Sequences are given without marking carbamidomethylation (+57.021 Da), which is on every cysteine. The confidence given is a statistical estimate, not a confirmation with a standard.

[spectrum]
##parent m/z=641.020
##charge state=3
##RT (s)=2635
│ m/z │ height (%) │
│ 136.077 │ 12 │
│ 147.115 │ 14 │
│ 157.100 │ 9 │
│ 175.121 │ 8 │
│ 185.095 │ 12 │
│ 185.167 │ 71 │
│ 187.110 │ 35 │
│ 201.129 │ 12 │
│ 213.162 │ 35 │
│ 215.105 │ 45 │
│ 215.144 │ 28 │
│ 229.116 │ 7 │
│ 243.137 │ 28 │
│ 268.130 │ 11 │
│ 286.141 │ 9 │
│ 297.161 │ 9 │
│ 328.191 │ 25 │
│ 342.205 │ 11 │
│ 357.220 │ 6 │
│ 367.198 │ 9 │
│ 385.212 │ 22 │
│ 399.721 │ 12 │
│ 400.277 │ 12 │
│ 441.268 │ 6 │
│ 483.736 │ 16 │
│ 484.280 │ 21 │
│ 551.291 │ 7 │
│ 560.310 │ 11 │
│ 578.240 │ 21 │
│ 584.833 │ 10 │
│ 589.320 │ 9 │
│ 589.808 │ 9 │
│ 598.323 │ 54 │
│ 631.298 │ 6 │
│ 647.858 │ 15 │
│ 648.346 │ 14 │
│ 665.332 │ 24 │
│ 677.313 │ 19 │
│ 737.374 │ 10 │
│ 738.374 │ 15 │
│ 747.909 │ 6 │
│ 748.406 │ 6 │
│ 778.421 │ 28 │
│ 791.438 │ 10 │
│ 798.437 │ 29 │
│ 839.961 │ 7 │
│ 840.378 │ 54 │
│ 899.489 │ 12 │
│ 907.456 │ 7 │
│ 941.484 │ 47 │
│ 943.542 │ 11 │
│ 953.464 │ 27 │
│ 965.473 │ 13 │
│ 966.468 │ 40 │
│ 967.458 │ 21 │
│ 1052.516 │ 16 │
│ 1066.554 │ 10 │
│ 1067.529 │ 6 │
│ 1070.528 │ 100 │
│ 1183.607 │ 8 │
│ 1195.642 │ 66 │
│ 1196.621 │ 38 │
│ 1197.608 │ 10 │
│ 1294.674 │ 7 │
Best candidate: IEPSTVVPAQTPWDKPR
Match probability: 99%
Alternative assignments: none
Monoisotopic mass: 1920.0105 Da
Cleavages seen: 9 of 16
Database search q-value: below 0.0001
Taxon: Homo sapiens
Neutral mass: 1920.038 Da
Order not shown by the fragments: I1-E2, T5-V6, P8-Q10, P12-D14, K15-P16
Fragment ions: 175.12 y1, 215.14 a2, 243.14 b2, 297.16 internal PAQ, 385.21 internal PSTV, 399.72 y6²⁺, 400.28 y3, 484.28 internal PSTVV, 560.31 y15³⁺, 589.32 y10-H2O²⁺, 589.81 y10-NH3²⁺, 598.32 y10²⁺, 647.86 y11²⁺, 747.91 y13²⁺, 748.41 y13²⁺+i, 791.44 y14²⁺, 798.44 y6, 839.96 y15²⁺, 899.49 y7, 1195.64 y10

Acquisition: Sample species: Homo sapiens. Urea lysis, FASP trypsin digestion; nanoLC (EASY nLC 1200, 30 cm C18, 150 min gradient) on Q Exactive HF-X, data-dependent acquisition, HCD top 60. Experimental condition: strain: HK-2; material: cells; treatment: sodium oxalate. Protease: trypsin. Spectra were acquired by HCD fragmentation.